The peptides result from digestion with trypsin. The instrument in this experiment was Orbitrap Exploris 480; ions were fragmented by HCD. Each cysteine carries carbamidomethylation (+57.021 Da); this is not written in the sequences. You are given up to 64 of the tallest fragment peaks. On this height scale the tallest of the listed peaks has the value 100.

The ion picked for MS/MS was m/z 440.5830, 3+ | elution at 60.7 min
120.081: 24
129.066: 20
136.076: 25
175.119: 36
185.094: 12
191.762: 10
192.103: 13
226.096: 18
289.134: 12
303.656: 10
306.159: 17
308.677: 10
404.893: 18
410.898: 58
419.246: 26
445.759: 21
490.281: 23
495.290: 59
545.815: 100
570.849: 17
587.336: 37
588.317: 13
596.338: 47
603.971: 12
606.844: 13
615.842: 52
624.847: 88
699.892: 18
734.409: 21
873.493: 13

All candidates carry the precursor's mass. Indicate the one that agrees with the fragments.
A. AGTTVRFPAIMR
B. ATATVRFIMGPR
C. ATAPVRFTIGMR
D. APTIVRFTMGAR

Candidate A, AGTTVRFPAIMR. Compare the matched b and y ions: 12 for A, 2 for B, 4 for C and 2 for D.

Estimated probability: 0.99
Fragment ions:
immonium F: 120.081
b2: 129.066
y1: 175.119
y2-NH3: 289.134
y2: 306.159
y3: 419.246
y7(2+): 445.759
y4: 490.281
y8(2+): 495.290
y9(2+): 545.815
y5: 587.336
y10(2+): 596.338
y11-H2O(2+): 615.842
y11(2+): 624.847
y6: 734.409